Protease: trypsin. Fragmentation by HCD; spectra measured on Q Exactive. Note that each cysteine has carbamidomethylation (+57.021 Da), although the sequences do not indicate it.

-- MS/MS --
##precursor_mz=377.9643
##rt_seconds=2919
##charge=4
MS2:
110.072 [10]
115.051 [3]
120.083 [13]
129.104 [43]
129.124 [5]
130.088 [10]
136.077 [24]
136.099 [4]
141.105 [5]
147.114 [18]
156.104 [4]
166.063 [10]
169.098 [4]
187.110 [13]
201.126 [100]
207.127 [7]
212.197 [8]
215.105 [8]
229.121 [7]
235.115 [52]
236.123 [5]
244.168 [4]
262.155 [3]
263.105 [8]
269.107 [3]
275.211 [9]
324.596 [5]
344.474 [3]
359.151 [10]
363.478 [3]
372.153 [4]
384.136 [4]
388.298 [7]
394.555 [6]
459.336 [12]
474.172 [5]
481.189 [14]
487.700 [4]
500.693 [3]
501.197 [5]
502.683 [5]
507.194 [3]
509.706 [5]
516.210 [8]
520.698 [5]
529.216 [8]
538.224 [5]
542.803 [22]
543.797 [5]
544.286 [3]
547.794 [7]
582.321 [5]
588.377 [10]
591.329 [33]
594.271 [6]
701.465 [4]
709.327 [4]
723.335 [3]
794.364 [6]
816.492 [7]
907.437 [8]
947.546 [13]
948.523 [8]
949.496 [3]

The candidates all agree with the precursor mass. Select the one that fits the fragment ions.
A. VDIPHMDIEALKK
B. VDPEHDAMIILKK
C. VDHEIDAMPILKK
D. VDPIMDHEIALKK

Candidate A: VDIPHMDIEALKK. b and y ions with a match: 11 for A, 4 for B, 5 for C and 7 for D.

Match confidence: confident, 99%
Ion assignments: 110.072 imm(H), 129.104 y1-18, 130.088 y1-17, 147.114 y1, 187.110 a2, 215.105 b2, 275.211 y2, 384.136 int. HMD, 388.298 y3, 394.555 y10(3+), 459.336 y4, 481.189 int. PHMD, 542.803 y9(2+), 582.321 y10-18(2+), 588.377 y5, 591.329 y10(2+), 701.465 y6, 816.492 y7, 947.546 y8